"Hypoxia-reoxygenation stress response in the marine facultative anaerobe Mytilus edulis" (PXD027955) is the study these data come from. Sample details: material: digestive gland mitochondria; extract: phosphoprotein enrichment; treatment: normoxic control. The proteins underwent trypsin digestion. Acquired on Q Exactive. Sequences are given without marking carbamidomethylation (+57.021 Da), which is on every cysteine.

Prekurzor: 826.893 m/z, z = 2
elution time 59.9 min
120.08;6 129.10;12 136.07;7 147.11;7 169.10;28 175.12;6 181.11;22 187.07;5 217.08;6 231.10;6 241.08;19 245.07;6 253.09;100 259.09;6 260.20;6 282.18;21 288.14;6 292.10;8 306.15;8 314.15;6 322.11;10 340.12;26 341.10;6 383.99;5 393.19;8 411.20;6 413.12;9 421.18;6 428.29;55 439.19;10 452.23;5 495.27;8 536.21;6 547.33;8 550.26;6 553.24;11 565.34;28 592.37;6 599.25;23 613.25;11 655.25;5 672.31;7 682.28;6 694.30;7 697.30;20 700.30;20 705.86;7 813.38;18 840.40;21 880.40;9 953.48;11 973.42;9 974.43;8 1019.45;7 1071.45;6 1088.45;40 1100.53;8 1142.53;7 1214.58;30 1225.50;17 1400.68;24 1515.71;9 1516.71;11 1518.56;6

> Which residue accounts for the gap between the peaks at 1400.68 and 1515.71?
They sit 115.03 apart, and that matches aspartate (D) (residue mass 115.03).

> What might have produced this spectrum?
HDSVNFICDHPAIK
Confidence: 99%

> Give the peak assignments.
- 253.09: b2
- 428.29: y4
- 1088.45: b9
- 1214.58: y10
- 169.10: internal-PA
- 565.34: y5
- 340.12: b3
- 1400.68: y12
- 840.40: y7
- 282.18: internal-PAI
- 700.30: b6
- 697.30: b12^2
- 813.38: b7
- 1225.50: b10
- 129.10: y1-H2O
- 953.48: y8
- 553.24: b5
- 1516.71: y13 isotope
- 613.25: b10^2
- 439.19: b4
- 322.11: b3-H2O
- 413.12: internal-CDH
- 1515.71: y13
- 973.42: b8
- 306.15: internal-HPA
- 1100.53: y9
- 672.31: a6
- 147.11: y1
- 260.20: y2
- 536.21: b5-NH3
- 411.20: a4
- 682.28: b6-H2O
- 120.08: immonium F
- 421.18: b4-H2O

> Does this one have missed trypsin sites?
No missed cleavages.

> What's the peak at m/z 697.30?
For m/z 697.30, the assignment is b12^2: the first 12 residues (HDSVNFICDHPA), charge 2+.

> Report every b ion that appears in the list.
b2, b3, b4, b5, b6, b7, b8, b9, b10 and b12.

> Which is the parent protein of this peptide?
methylmalonate-semialdehyde dehydrogenase (CoA acylating) (MEDL_13616, A0A8S3QX71), residues 226 to 239 (other genes whose proteins hold it: 1).